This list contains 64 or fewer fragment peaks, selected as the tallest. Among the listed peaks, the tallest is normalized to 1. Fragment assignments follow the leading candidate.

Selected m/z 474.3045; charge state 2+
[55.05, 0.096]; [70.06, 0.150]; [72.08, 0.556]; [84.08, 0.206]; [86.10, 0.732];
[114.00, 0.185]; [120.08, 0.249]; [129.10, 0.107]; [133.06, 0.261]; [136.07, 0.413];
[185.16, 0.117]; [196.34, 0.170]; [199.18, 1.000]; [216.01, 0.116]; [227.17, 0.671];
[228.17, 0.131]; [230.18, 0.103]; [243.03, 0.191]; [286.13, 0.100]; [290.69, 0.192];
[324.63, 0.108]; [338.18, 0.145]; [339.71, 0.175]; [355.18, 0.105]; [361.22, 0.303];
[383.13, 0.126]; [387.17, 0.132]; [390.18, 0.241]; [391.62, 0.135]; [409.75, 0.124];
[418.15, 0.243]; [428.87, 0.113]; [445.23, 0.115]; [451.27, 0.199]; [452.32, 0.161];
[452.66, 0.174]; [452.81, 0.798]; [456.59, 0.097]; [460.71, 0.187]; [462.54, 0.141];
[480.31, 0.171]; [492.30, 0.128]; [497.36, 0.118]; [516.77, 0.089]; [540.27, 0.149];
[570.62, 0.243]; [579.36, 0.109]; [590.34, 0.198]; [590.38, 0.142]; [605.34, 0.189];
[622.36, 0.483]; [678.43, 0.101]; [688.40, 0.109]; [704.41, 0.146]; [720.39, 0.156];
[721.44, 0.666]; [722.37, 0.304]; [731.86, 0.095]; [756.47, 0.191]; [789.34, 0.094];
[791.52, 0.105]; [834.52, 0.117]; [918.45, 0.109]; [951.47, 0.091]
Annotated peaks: [(338.18, "y2+"), (451.27, "y3+"), (622.36, "y4+"), (721.44, "y5+"), (361.22, "y5++"), (834.52, "y6+"), (227.17, "b2+"), (605.34, "y4-NH3+"), (704.41, "y5-NH3+"), (756.47, "b6-NH3+"), (199.18, "a2+"), (72.08, "Imm-V"), (86.10, "Imm-L/I"), (136.07, "Imm-Y")]
ID: LLVK[Carbamyl]LYR, 90%
PTMs: carbamylation on K4 | Chemical formula: C45H78N12O10 | Precursor error: -2.0 ppm | Explained intensity: 42% | Cleavages seen: 5 of 6 | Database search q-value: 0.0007 | Residues the ladder does not order: Y6-R7

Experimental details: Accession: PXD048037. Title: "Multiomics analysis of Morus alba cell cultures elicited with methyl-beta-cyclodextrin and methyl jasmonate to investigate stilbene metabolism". The sample was sourced from Morus alba. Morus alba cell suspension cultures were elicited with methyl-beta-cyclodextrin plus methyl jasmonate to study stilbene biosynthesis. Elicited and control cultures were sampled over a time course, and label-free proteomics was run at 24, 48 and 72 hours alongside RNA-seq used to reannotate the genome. Sample details: material: suspension culture cells; extract: total protein, phenol extraction, tryptic digest. Protease used: trypsin. Spectra were acquired by CID fragmentation; the instrument was 6550 iFunnel Q-TOF LC/MS.